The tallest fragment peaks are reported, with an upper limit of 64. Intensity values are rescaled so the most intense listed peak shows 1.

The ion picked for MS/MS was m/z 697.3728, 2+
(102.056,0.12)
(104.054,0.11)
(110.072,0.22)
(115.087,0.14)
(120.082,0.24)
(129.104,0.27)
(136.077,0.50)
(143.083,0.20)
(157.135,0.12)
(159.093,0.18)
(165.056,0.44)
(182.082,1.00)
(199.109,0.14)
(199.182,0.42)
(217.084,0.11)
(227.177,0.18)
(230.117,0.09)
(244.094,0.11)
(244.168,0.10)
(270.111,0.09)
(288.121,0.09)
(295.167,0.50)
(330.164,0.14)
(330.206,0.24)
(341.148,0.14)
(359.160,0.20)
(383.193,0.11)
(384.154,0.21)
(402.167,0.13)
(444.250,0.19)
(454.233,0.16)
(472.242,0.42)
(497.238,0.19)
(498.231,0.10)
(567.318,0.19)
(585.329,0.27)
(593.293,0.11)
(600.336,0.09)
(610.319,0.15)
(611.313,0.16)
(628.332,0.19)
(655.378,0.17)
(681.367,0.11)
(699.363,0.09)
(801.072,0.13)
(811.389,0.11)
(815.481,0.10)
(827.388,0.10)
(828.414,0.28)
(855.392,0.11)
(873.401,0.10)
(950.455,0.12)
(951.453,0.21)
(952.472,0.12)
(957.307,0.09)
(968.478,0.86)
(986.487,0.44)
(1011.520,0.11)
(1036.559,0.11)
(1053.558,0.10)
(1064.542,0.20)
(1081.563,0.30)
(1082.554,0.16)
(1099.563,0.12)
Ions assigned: 182.082 -> y1 +Y, 295.167 -> y2 +I, 143.083 -> b2 +AA, 230.117 -> b3 +S, 359.160 -> b4 +E, 472.242 -> b5 +L, 585.329 -> b6 +I, 699.363 -> b7 +N, 828.414 -> b8 +E, 986.487 -> b10 +GT, 1099.563 -> b11 +L, 341.148 -> b4-H2O, 454.233 -> b5-H2O, 567.318 -> b6-H2O, 681.367 -> b7-H2O, 811.389 -> b8-NH3, 968.478 -> b10-H2O, 1081.563 -> b11-H2O, 1082.554 -> b11-NH3, 115.087 -> a2, 444.250 -> a5, 199.182 -> int LI-CO, 217.084 -> int SE, 227.177 -> int LI, 244.094 -> int NE, 270.111 -> int ASE-H2O, 288.121 -> int ASE, 402.167 -> int NEGT, 102.056 -> imm(E), 136.077 -> imm(Y)
Best candidate: AASELINEGTLIY (confidence 0.90)
Elemental formula: C62H100N14O22
Calculated mass: 1392.7137 Da
Bonds covered: 10 of 12
Neutral mass: 1392.731 Da
Peptide ends: one end was not made by the enzyme
Residues whose order the peaks leave open: G9-T10

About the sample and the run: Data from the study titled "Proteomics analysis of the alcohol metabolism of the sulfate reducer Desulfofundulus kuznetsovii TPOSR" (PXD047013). Sample: Desulfofundulus sp. TPOSR. Sample details: strain: TPOSR (DSM 110707); genome: GCF_011393055.1; material: cells; treatment: methanol (20 mM) as electron donor; time: mid-exponential phase. Digestion enzyme: trypsin. Precursors were fragmented using HCD; instrument: Orbitrap Exploris 480.